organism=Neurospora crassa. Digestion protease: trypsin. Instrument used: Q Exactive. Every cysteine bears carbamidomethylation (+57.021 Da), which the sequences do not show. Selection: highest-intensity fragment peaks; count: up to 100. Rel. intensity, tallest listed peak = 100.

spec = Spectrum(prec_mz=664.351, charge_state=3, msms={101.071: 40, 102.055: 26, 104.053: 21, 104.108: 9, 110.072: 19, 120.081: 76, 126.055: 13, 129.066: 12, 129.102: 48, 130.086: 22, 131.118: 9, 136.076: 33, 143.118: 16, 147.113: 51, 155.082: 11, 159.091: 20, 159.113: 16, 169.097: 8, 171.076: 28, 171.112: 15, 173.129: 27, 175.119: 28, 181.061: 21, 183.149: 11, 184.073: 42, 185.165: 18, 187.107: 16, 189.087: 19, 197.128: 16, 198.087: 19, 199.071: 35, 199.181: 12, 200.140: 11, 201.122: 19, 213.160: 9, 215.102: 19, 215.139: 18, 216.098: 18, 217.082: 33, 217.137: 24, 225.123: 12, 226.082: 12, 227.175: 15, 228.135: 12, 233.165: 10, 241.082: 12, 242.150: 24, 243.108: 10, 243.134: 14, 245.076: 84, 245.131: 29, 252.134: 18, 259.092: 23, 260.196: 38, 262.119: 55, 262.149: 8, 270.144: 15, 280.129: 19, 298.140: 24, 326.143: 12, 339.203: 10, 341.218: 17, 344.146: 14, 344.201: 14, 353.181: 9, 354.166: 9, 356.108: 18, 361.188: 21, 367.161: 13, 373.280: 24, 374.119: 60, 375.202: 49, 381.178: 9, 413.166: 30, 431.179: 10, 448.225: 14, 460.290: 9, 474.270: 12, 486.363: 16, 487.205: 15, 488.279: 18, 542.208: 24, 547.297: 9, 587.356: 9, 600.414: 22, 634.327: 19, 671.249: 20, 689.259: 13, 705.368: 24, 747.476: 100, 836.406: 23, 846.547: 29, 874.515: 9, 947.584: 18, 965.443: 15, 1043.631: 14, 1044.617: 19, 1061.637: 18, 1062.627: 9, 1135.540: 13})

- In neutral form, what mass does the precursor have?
  Take the m/z, subtract 1.00728, multiply what remains by 3, and you get 1990.031 Da.

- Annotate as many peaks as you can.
  147.113 y1 +K
260.196 y2 +L
373.280 y3 +L
486.363 y4 +L
600.414 y5 +N
747.476 y6 +F
846.547 y7 +V
947.584 y8 +T
1061.637 y9 +N
217.082 b2 +ES
431.179 b4 +VD
689.259 b6 +EE
129.102 y1-H2O
130.086 y1-NH3
1043.631 y9-H2O
1044.617 y9-NH3
199.071 b2-H2O
298.140 b3-H2O
413.166 b4-H2O
542.208 b5-H2O
671.249 b6-H2O
102.055 a1
189.087 a2
341.218 internal NLL
344.146 internal VDE
356.108 internal DEE-H2O
361.188 internal VFN
374.119 internal DEE
375.202 internal FNL
474.270 internal VFNL
487.205 internal DEEL
101.071 imm(Q)
120.081 imm(F)

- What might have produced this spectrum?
  1. ESVDEELQNTVFNLLLK	99%

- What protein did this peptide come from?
  Nucleolar complex protein 4 (NCU00501, Q7SE72), residues 213 to 229.

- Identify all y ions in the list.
  y1, y2, y3, y4, y5, y6, y7, y8 and y9.

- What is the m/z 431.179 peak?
  The peak at m/z 431.179 is b4: the first 4 residues (ESVD), charge 1+.